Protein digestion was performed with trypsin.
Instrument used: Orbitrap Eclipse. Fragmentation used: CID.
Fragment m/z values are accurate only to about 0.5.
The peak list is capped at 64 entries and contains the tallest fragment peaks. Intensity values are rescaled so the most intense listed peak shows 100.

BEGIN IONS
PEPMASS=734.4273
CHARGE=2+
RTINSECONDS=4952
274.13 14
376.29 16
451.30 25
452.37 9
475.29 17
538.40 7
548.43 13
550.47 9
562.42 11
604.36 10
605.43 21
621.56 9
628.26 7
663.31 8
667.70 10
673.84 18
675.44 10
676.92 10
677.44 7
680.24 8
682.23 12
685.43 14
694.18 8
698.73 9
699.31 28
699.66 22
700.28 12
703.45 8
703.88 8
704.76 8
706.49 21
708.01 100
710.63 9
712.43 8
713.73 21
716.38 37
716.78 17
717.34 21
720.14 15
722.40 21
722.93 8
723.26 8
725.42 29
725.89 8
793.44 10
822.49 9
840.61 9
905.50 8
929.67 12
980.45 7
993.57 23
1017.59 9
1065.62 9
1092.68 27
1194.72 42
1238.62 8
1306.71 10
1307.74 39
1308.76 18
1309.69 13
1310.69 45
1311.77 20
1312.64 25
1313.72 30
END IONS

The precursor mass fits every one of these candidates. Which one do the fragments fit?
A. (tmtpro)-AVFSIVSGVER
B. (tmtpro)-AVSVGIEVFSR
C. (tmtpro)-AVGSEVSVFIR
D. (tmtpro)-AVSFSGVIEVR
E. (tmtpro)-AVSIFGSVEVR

Option E: (tmtpro)-AVSIFGSVEVR. Matched b and y ions: 7 for A, 5 for B, 6 for C, 8 for D and 11 for E.

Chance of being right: 99%
Annotated peaks:
* 274.13 = y2
* 793.44 = y7
* 993.57 = y9
* 1092.68 = y10
* 376.29 = b1
* 475.29 = b2
* 562.42 = b3
* 675.44 = b4
* 822.49 = b5
* 1065.62 = b8
* 1194.72 = b9
* 628.26 = y6-H2O
* 725.42 = precursor-H2O^2+